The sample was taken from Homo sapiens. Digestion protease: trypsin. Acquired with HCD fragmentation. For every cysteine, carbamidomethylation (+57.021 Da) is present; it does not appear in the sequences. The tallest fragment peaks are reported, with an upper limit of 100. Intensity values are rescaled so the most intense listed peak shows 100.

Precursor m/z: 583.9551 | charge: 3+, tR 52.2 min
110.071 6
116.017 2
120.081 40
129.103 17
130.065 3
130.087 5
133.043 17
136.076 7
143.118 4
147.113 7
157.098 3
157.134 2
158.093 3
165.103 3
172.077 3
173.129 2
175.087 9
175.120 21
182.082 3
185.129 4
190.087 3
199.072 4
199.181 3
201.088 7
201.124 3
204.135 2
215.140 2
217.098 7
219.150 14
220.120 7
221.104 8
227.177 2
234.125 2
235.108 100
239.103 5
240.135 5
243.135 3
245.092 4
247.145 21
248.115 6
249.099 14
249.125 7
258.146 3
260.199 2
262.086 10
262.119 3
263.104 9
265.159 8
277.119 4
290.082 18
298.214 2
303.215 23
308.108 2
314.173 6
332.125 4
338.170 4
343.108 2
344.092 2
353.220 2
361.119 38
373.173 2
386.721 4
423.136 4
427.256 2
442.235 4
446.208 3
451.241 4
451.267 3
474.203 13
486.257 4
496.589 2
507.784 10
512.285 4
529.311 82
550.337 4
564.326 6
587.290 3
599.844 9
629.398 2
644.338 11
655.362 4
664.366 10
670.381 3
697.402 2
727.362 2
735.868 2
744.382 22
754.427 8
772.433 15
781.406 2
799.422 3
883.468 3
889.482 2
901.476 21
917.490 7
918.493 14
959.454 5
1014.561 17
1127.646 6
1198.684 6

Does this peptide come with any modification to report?
Modifications to report: none.

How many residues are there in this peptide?
14 residues long.

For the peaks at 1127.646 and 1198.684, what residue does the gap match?
The spacing of 71.038 matches alanine (A), whose residue mass is 71.037.

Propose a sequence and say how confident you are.
DFCEALLEKDPEKR
Match confidence: 0.99

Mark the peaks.
* 175.12 = y1
* 303.22 = y2
* 529.31 = y4
* 265.16 = y4++
* 644.34 = y5
* 772.43 = y6
* 386.72 = y6++
* 901.48 = y7
* 451.24 = y7++
* 1014.56 = y8
* 507.78 = y8++
* 1127.65 = y9
* 564.33 = y9++
* 1198.68 = y10
* 599.84 = y10++
* 664.37 = y11++
* 744.38 = y12++
* 496.59 = y12+++
* 263.10 = b2
* 423.14 = b3
* 158.09 = y1-NH3
* 512.29 = y4-NH3
* 754.43 = y6-H2O
* 883.47 = y7-H2O
* 442.24 = y7-H2O++
* 655.36 = y11-H2O++
* 735.87 = y12-NH3++
* 245.09 = b2-H2O
* 235.11 = a2
* 157.13 = AL-CO internal
* 185.13 = AL internal
* 199.18 = LL-CO internal
* 201.09 = EA internal
* 215.14 = LE-CO internal
* 227.18 = LL internal
* 240.14 = EK-H2O internal
* 243.14 = LE internal
* 258.15 = EK internal
* 262.09 = CE-CO internal
* 290.08 = CE internal
* 298.21 = ALL internal
* 308.11 = FC internal
* 314.17 = EAL internal
* 343.11 = CEA-H2O internal
* 361.12 = CEA internal
* 373.17 = EKD internal
* 427.26 = EALL internal
* 474.20 = CEAL internal
* 486.26 = LEKD internal
* 120.08 = imm F
* 133.04 = imm C(cam)